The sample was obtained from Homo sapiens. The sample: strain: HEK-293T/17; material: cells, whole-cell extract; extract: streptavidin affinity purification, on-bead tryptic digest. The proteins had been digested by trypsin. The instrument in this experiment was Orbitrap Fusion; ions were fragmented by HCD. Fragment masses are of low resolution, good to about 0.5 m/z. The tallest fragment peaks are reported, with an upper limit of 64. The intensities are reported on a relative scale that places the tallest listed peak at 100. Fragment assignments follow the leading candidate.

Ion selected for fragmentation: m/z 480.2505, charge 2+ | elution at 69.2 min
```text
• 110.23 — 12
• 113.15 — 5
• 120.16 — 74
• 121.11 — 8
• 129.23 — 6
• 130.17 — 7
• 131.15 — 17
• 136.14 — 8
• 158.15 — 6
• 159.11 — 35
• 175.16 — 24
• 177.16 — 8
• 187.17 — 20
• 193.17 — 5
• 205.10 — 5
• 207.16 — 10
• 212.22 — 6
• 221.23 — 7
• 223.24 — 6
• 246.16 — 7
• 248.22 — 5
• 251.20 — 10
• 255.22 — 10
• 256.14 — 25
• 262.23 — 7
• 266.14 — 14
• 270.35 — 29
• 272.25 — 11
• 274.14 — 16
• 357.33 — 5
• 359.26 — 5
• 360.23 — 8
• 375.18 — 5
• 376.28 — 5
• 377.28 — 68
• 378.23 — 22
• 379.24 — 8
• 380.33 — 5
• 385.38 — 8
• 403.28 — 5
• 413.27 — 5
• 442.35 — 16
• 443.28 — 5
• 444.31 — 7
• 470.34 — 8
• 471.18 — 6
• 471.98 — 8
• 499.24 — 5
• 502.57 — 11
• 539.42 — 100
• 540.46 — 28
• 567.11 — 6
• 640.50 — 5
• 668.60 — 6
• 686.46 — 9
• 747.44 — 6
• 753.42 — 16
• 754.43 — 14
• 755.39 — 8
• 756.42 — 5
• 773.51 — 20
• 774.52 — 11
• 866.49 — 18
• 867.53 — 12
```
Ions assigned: 175.16 is y1+ +R | 272.25 is y2+ +P | 359.26 is y3+ +S | 686.46 is y6+ +VVE | 773.51 is y7+ +S | 274.14 is b2+ +WS | 158.15 is y1-NH3+ | 255.22 is y2-NH3+ | 470.34 is y4-H2O+ | 256.14 is b2-H2O+ | 246.16 is a2+ | 444.31 is a4+ | 774.52 is y7+ isotope
Best candidate: WSVVESPR
Est. probability: 0.99
Modified residues: none | Formula: C43H66N12O13 | Calculated mass: 958.4872 Da | Precursor error: -0.8 ppm | Intensity explained: 18% | Measured neutral mass: 958.486 Da | Stretches of unproven order: V3-E5